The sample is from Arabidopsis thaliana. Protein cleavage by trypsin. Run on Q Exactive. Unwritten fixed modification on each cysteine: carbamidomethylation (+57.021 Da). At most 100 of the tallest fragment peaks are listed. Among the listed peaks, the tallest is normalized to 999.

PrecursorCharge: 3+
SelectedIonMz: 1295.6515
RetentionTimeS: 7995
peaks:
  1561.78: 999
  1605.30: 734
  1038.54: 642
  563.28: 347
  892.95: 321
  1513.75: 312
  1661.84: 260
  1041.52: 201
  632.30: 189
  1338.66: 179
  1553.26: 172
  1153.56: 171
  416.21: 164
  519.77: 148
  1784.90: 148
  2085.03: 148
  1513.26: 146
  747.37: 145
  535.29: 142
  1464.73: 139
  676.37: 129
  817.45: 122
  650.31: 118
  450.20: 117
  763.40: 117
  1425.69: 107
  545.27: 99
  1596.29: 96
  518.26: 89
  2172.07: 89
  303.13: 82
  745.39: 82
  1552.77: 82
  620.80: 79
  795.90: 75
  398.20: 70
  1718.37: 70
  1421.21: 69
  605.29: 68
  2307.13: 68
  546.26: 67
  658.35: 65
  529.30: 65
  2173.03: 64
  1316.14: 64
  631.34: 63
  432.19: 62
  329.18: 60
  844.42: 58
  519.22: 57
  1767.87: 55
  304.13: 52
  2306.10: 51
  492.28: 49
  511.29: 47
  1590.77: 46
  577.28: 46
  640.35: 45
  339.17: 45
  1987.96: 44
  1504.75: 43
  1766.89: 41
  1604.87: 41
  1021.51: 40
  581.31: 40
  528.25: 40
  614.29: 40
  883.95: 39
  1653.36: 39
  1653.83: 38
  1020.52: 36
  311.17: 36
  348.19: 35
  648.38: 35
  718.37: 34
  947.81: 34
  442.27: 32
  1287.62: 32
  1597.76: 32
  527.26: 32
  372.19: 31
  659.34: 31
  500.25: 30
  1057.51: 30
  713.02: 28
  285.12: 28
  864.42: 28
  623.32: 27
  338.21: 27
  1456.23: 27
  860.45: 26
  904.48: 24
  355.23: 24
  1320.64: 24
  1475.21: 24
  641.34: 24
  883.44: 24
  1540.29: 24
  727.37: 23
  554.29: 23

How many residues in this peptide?
A total of 36 residues.

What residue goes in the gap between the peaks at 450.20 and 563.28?
Gap 113.08: leucine or isoleucine (L/I), residue mass 113.08.

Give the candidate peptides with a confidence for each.
FSSQLISPPSPLPLDYTQEPPPPGVSN[Deamidated]GASLEYSRR
Chance of being right: 0.98

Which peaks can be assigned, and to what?
285.12 int. SSQ-H2O | 303.13 int. SSQ | 304.13 b3-H2O | 311.17 int. SQL-H2O | 329.18 int. SQL | 355.23 int. QLI | 416.21 int. SSQL | 432.19 b4-H2O | 442.27 int. SQLI | 450.20 b4 | 492.28 int. PPSPL | 519.77 y9++ | 535.29 a5 | 545.27 b5-H2O | 546.26 b5-NH3 | 563.28 b5 | 577.28 y10++ | 581.31 y4 | 620.80 y11++ | 648.38 a6 | 658.35 b6-H2O | 659.34 b6-NH3 | 676.37 b6 | 745.39 b7-H2O | 747.37 y14++ | 763.40 b7 | 795.90 y15++ | 844.42 y16++ | 860.45 b8 | 883.95 y17-H2O++ | 892.95 y17++ | 1020.52 y9-H2O | 1021.51 y19++ | 1038.54 y9 | 1153.56 y10 | 1316.14 y24++ | 1421.21 y26++ | 1456.23 y27-NH3++ | 1464.73 y27++ | 1504.75 y28-NH3++ | 1513.26 y28++ | 1513.75 y28++ iso1 | 1552.77 y29-H2O++ | 1553.26 y29-NH3++ | 1561.78 y29++ | 1590.77 y15 | 1596.29 y30-H2O++ | 1605.30 y30++ | 1661.84 y31++ | 1718.37 y32++ | 1766.89 y17-H2O | 1767.87 y17-NH3 | 1784.90 y17 | 2306.10 y21

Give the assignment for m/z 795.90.
The peak at m/z 795.90 is y15++: the last 15 residues (PPGVSNGASLEYSRR), charge 2+.

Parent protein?
At4g10100 (At4g10110, Q8GW25), residues 121 to 156; the same sequence is also encoded elsewhere (other genes: 3).